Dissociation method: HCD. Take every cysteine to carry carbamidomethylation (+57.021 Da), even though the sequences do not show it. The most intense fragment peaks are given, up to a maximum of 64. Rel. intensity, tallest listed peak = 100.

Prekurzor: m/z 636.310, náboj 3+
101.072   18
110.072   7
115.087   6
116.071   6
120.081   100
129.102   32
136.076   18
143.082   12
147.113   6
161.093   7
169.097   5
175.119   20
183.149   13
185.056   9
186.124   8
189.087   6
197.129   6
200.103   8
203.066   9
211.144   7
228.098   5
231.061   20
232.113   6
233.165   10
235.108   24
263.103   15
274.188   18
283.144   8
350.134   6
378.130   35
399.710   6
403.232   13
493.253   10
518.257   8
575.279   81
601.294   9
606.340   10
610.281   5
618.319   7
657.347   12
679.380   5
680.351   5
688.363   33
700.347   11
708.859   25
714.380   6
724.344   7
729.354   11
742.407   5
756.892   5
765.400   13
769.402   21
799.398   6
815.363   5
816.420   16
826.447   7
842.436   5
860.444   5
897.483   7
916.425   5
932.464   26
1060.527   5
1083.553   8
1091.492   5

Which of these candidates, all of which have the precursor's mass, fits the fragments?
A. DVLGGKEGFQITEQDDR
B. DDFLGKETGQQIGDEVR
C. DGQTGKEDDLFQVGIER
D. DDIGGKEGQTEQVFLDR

Which one? B, DDFLGKETGQQIGDEVR.

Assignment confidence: near certain
What each peak is:
- 175.119: y(1)
- 274.188: y(2)
- 403.232: y(3)
- 518.257: y(4)
- 575.279: y(5)
- 688.363: y(6)
- 816.420: y(7)
- 680.351: y(12)²⁺
- 708.859: y(13)²⁺
- 765.400: y(14)²⁺
- 231.061: b(2)
- 378.130: b(3)
- 1091.492: b(10)
- 610.281: b(11)²⁺
- 799.398: y(7)-NH3
- 399.710: y(7)-H2O²⁺
- 700.347: y(13)-NH3²⁺
- 756.892: y(14)-NH3²⁺
- 203.066: a(2)
- 350.134: a(3)
- 186.124: internal-GK
- 235.108: internal-DF-CO
- 263.103: internal-DF
- 101.072: imm Q
- 120.081: imm F